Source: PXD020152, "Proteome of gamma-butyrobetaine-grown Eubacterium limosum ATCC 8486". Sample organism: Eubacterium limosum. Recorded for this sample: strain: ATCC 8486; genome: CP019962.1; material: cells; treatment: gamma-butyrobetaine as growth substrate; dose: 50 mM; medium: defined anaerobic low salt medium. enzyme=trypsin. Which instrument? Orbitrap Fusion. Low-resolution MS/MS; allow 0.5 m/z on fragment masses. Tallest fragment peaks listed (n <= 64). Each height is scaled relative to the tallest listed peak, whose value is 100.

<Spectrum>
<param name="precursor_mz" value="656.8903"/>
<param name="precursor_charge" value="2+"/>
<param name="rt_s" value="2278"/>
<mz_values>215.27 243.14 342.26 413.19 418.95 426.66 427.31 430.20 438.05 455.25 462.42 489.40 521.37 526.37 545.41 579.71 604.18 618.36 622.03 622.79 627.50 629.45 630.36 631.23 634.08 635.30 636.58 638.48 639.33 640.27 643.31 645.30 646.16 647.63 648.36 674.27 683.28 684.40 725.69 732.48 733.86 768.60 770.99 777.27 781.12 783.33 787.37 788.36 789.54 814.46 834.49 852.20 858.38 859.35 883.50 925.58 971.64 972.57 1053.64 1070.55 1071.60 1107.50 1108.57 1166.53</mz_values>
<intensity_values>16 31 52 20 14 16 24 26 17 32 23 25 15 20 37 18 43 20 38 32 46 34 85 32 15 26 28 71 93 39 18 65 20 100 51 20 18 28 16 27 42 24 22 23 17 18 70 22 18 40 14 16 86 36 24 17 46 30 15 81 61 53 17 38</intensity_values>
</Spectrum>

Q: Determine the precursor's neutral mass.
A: 1311.766 Da. Working: subtract the proton mass 1.00728 from the m/z, then multiply by 2.

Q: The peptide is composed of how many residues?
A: A total of 12 residues.

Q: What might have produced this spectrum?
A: IEVIAEIDGLLK, secure, 98%

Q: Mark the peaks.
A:
| m/z | ion |
|---|---|
| 430.20 | y4 |
| 545.41 | y5 |
| 787.37 | y7 |
| 858.38 | y8 |
| 971.64 | y9 |
| 1070.55 | y10 |
| 243.14 | b2 |
| 342.26 | b3 |
| 455.25 | b4 |
| 526.37 | b5 |
| 883.50 | b8 |
| 1166.53 | b11 |
| 413.19 | y4-NH3 |
| 215.27 | a2 |
| 427.31 | a4 |
| 1053.64 | b10 or y10-NH3 |
| 647.63 | precursor-H2O^2+ |
| 788.36 | y7 iso1 |
| 859.35 | y8 iso1 |
| 972.57 | y9 iso1 |
| 1071.60 | y10 iso1 |

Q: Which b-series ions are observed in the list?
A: b2, b3, b4, b5, b8 and b11.

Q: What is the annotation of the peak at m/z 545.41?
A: m/z 545.41: y5, the last 5 residues (DGLLK), charge 1+.